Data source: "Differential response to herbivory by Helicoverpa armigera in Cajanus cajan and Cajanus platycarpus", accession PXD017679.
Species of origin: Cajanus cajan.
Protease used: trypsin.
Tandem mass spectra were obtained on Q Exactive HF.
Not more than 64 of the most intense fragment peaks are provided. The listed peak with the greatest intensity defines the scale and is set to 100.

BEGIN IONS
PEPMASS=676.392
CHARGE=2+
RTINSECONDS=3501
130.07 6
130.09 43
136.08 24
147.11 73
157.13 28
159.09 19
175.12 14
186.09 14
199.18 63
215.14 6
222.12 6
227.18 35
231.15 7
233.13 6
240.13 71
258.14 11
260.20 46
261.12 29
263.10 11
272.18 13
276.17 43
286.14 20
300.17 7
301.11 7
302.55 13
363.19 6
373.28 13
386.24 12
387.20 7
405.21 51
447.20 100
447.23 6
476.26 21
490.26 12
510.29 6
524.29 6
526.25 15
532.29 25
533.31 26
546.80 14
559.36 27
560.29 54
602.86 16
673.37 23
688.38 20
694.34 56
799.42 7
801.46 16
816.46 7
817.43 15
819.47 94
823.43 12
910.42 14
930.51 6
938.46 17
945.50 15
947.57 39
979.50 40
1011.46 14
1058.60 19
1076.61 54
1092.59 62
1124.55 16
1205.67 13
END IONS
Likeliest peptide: FKEKPYWILK
Probability: 0.99
Modified residues: none
Theoretical neutral mass: 1350.7700 Da
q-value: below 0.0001
Taxon: Cajanus cajan
Measured neutral mass: 1350.769 Da
Order taken from the database: P5-Y6
Annotation: 130.09 is y1-NH3+, 136.08 is imm Y, 147.11 is y1+, 159.09 is imm W, 199.18 is int. IL-CO, 227.18 is int. IL, 233.13 is int. PY-CO, 240.13 is int. KE-H2O, 258.14 is int. KE, 260.20 is y2+, 261.12 is int. PY, 272.18 is int. WI-CO, 276.17 is b2+, 300.17 is int. WI, 373.28 is y3+, 386.24 is int. KEK, 387.20 is b3-H2O+, 405.21 is b3+, 447.20 is int. PYW, 490.26 is b7++, 533.31 is b4+, 546.80 is b8++, 559.36 is y4+, 560.29 is int. PYWI, 602.86 is y9++, 673.37 is int. PYWIL, 819.47 is y6+, 947.57 is y7+, 979.50 is b7+, 1058.60 is y8-H2O+, 1076.61 is y8+, 1092.59 is b8+, 1205.67 is b9+